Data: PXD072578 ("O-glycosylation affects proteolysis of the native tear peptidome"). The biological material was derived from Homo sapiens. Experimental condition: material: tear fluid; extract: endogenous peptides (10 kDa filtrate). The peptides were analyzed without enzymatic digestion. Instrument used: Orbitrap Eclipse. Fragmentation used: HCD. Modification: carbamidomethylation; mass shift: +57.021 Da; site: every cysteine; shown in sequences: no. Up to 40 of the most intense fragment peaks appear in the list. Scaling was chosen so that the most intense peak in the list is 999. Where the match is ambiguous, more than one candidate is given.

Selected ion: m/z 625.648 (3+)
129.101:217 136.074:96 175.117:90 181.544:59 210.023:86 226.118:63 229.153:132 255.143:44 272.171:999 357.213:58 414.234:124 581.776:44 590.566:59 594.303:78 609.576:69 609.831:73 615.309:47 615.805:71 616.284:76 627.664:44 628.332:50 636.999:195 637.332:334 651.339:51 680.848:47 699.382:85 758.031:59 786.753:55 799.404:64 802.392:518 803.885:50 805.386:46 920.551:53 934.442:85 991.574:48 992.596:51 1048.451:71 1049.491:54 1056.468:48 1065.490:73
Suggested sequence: DSGFREIENKAIQDPR 99%
Chemical formula: C79H127N25O28
Monoisotopic mass: 1873.9282 Da
Share of listed intensity explained: 50%
Bonds covered: 8 of 15
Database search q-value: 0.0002
Protein match: Polymeric immunoglobulin receptor (PIGR, P01833)
Taxon: Homo sapiens
Residues whose order the peaks leave open: D1-I7, Q13-D14
Fragment ions: 175.117 is y1, 272.171 is y2, 628.332 is y5, 699.382 is y6, 414.234 is y7(2+), 805.386 is b7, 934.442 is b8, 1048.451 is b9, 680.848 is b12(2+), 802.392 is b14(2+), 255.143 is y2-17, 615.309 is b11-18(2+), 615.805 is b11-18(2+) M+1